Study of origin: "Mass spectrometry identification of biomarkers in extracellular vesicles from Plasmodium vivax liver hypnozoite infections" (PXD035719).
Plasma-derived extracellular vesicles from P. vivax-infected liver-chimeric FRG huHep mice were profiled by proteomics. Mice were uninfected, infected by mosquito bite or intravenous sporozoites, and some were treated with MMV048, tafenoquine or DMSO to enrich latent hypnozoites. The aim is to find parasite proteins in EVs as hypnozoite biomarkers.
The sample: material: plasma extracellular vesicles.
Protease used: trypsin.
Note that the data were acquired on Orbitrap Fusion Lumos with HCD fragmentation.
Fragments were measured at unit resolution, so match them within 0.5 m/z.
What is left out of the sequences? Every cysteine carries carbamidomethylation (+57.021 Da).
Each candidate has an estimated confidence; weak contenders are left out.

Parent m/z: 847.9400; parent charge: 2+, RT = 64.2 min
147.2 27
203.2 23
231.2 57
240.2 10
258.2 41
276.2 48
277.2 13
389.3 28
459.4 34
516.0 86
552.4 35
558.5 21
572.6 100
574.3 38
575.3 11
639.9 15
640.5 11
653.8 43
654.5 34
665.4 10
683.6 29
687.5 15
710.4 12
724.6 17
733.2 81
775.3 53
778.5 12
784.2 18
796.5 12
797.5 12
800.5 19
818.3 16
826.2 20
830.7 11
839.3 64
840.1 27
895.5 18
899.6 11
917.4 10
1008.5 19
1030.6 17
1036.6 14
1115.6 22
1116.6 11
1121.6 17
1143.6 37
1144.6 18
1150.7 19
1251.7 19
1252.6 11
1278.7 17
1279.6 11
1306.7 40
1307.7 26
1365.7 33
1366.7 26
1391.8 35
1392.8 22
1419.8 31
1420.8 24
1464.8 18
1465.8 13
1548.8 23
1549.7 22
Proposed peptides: unassigned
Precursor neutral mass: 1693.865 Da